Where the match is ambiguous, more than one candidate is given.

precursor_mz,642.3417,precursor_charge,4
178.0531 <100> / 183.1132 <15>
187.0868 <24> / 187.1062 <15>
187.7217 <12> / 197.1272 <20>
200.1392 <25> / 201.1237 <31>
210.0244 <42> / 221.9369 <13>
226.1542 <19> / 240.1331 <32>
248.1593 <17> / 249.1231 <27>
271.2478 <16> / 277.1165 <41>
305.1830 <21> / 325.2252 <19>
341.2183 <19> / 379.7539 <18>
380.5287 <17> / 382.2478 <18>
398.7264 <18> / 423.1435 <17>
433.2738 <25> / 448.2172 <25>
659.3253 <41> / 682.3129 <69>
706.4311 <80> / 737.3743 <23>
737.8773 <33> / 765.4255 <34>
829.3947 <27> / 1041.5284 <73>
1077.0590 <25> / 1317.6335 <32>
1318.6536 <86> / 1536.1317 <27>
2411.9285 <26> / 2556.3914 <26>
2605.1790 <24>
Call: AKQIVWNGPVGVFEFENFAKGTK (prob. 0.90)
Calculated monoisotopic mass: 2565.3380 Da
Precursor error: -0.1 ppm
Explained intensity: 28%
Bond coverage: 8 of 22
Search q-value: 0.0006
Observed mass: 2565.338 Da
Annotated peaks:
178.0531 <100> [?] / 183.1132 <15> [b2-NH3]
187.0868 <24> [?] / 187.1062 <15> [?]
187.7217 <12> [?] / 197.1272 <20> [?]
200.1392 <25> [b2] / 201.1237 <31> [?]
210.0244 <42> [?] / 221.9369 <13> [?]
226.1542 <19> [?] / 240.1331 <32> [?]
248.1593 <17> [y2] / 249.1231 <27> [?]
271.2478 <16> [?] / 277.1165 <41> [?]
305.1830 <21> [y3] / 325.2252 <19> [?]
341.2183 <19> [internal-QIV] / 379.7539 <18> [?]
380.5287 <17> [?] / 382.2478 <18> [?]
398.7264 <18> [?] / 423.1435 <17> [?]
433.2738 <25> [y4] / 448.2172 <25> [?]
659.3253 <41> [y11++] / 682.3129 <69> [?]
706.4311 <80> [?] / 737.3743 <23> [y13++]
737.8773 <33> [y13++ isotope] / 765.4255 <34> [y7]
829.3947 <27> [?] / 1041.5284 <73> [y9]
1077.0590 <25> [?] / 1317.6335 <32> [y11]
1318.6536 <86> [?] / 1536.1317 <27> [?]
2411.9285 <26> [?] / 2556.3914 <26> [?]
2605.1790 <24> [?]

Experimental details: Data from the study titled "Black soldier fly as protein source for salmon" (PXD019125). Sample origin: Salmo salar. Experimental condition: material: skin mucus; time: 7 weeks of feeding. Proteins were subjected to digestion with trypsin. MS instrument: Q Exactive | fragmentation: HCD.